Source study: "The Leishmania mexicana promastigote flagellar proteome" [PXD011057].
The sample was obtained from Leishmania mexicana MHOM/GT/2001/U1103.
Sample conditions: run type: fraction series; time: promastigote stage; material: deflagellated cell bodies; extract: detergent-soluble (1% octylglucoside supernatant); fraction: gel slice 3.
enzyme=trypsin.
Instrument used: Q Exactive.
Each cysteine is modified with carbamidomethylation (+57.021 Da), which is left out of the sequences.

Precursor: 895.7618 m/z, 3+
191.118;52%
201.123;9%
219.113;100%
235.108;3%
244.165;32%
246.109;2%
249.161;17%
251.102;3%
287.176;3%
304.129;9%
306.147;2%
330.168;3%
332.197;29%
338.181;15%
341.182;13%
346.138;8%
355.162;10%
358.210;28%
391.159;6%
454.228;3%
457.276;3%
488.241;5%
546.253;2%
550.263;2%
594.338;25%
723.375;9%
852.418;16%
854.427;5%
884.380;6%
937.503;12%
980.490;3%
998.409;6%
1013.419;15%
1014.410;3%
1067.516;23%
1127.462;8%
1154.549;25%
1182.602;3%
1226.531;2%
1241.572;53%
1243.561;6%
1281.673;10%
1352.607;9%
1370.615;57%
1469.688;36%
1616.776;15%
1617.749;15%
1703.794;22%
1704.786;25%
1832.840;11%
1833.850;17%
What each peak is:
219.113 b2
1370.615 y12
1241.572 y11
191.118 a2
1469.688 y13
244.165 y2
332.197 b3
358.210 y3
1154.549 y10
1704.786 y15 iso1
594.338 y5
1067.516 y9
1703.794 y15
1833.850 b17
852.418 y7
1616.776 y14
341.182 y3-NH3
1832.840 y16
723.375 y6
201.123 int(SI)
1352.607 y12-H2O
980.490 y8
235.108 int(SF)
330.168 int(SIE)
251.102 int(YS)
457.276 y4
246.109 int(SAS)
Best match: FAIYSASIESFVESSSQEEHVNPK (prob. 99%)
Monoisotopic mass: 2684.2606 Da
Mass error: +1.1 ppm
Bonds covered: 17 of 23
Species: Leishmania mexicana
Stretches of unproven order: F1-A2, Y4-I8, P23-K24